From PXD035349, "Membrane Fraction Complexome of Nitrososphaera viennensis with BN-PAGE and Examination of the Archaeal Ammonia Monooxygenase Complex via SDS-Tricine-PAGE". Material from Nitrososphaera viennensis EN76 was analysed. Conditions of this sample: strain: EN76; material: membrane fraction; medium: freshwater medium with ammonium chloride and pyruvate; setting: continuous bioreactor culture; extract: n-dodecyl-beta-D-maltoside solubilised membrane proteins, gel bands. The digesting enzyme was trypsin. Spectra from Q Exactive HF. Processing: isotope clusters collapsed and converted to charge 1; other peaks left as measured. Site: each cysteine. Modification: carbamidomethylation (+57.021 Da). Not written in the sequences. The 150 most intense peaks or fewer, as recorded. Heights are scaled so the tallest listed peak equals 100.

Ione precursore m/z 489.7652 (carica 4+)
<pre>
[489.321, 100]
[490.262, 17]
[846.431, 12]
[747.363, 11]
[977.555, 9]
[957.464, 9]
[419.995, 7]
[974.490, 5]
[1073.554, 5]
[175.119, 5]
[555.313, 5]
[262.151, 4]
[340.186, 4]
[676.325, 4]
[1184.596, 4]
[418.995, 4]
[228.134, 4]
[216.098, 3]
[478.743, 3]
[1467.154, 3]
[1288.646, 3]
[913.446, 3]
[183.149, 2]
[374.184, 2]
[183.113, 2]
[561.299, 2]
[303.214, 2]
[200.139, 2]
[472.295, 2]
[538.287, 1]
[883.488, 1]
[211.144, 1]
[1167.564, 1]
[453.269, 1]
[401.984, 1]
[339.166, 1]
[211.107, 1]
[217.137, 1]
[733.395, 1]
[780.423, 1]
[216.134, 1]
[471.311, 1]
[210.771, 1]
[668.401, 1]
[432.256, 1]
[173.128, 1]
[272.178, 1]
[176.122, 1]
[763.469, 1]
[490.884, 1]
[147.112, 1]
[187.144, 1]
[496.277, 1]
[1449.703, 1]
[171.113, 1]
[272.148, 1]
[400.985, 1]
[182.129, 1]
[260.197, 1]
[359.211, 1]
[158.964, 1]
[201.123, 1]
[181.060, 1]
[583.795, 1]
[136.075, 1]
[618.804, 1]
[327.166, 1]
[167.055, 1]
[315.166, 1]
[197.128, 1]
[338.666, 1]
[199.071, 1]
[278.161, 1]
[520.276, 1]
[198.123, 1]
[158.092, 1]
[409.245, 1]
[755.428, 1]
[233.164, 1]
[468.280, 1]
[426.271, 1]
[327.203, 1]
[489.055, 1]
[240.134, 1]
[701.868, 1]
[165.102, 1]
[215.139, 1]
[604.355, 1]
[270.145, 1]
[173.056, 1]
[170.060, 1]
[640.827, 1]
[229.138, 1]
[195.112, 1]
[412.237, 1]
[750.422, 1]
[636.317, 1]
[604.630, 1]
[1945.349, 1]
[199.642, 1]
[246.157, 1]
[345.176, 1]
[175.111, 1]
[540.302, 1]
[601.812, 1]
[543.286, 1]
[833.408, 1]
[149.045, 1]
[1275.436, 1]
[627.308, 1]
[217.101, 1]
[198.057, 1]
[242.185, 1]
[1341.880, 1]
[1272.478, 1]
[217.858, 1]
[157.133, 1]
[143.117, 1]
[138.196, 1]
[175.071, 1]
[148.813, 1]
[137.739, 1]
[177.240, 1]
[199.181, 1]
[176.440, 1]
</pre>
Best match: SKPIEISQVQVADEEKR [very strong]
Mods: none | Monoisotopic mass: 1955.0324 Da | Share of listed intensity explained: 37% | Cleavages seen: 14 of 16 | Organism: Nitrososphaera viennensis | Residues the ladder does not order: S1-K2, P3-I4
Peak labels: 143.117: internal VA-28, 158.092: y1-17, 171.113: internal VA, 173.128: internal IS-28, 175.119: y1, 176.122: y1 13C, 183.113: internal IS-18, 183.149: internal PI-28, 198.123: b2-18, 200.139: internal QV-28, 201.123: internal IS, 211.144: internal PI, 216.098: internal SQ, 216.134: b2, 217.101: internal SQ 13C, 228.134: internal QV, 229.138: internal QV 13C, 272.148: y4-18^2, 278.161: b5^2, 303.214: y2, 315.166: internal SQV, 327.203: internal VQV, 338.666: y5^2, 340.186: internal PIE, 374.184: y6^2, 409.245: b4-17, 426.271: b4, 432.256: y3, 453.269: internal PIEI, 468.280: internal KPIE, 478.743: y8-18^2, 538.287: b5-17, 540.302: internal PIEIS, 543.286: y4-18, 555.313: b5, 561.299: y4, 636.317: y11-17^2, 668.401: b6, 676.325: y5, 747.363: y6, 755.428: b7, 846.431: y7, 883.488: b8, 957.464: y8-17, 974.490: y8, 1073.554: y9, 1184.596: y10-17, 1288.646: y11